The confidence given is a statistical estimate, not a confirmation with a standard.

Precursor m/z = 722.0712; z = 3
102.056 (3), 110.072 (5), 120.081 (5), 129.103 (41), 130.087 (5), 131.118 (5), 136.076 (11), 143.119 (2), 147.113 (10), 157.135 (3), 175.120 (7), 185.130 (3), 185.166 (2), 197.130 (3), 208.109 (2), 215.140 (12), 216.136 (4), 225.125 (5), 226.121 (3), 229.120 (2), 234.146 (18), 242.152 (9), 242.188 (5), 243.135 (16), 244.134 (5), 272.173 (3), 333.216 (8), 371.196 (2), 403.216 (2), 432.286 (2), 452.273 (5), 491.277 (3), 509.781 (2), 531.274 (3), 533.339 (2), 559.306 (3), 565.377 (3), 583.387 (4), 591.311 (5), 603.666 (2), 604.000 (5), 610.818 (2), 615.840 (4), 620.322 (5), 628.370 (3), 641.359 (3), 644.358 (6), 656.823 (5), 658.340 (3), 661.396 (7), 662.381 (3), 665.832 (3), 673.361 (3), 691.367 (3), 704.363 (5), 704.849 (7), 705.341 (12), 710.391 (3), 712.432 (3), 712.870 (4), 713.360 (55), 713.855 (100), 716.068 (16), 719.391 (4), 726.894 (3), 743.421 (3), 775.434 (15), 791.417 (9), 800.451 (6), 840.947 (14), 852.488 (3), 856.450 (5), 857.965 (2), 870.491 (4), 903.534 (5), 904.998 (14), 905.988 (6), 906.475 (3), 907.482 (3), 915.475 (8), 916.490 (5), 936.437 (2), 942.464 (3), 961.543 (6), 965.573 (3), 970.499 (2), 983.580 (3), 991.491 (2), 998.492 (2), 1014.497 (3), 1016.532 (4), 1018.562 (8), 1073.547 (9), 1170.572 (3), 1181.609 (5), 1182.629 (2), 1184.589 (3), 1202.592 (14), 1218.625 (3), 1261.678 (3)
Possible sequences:
  ELIKVEASLYDKNGATVVSK: firm
Chemical formula: C96H162N24O32 | Monoisotopic mass: 2163.1787 Da | Bonds covered: 17 of 19 | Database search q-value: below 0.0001
Marked peaks: [(102.056, "a(1)+"), (129.103, "y(1)-H2O+"), (130.087, "y(1)-NH3+"), (136.076, "immonium Y"), (147.113, "y(1)+"), (215.140, "a(2)+"), (216.136, "y(2)-H2O+"), (225.125, "b(2)-H2O+"), (234.146, "y(2)+"), (243.135, "b(2)+"), (333.216, "y(3)+"), (432.286, "y(4)+"), (452.273, "y(9)++"), (509.781, "y(10)++"), (533.339, "y(5)+"), (565.377, "b(5)-H2O+"), (583.387, "b(5)+"), (591.311, "y(11)++"), (603.666, "y(17)+++"), (604.000, "y(17)+++ isotope"), (641.359, "y(18)+++"), (644.358, "y(7)-NH3+"), (661.396, "y(7)+"), (691.367, "y(13)++"), (712.432, "b(6)+"), (716.068, "parent-H2O+++"), (726.894, "y(14)++"), (743.421, "b(13)-H2O++"), (775.434, "y(8)+"), (791.417, "y(15)++"), (840.947, "y(16)++"), (852.488, "b(8)-H2O+"), (857.965, "b(16)-H2O++"), (870.491, "b(8)+"), (903.534, "y(9)+"), (904.998, "y(17)++"), (907.482, "b(17)-H2O++"), (916.490, "b(17)++"), (961.543, "y(18)++"), (965.573, "b(9)-H2O+"), (983.580, "b(9)+"), (1018.562, "y(10)+"), (1181.609, "y(11)+"), (1261.678, "b(11)+")]

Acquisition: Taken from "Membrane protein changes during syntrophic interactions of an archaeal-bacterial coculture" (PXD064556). The study covers Nitratidesulfovibrio vulgaris str. Hildenborough and Methanococcus maripaludis S2. The sample: material: whole cells; medium: CCMA medium, anaerobic, 37 °C; time: stationary phase. The enzyme used for digestion was trypsin. Mass spectrometer Orbitrap Exploris 480, fragmentation HCD.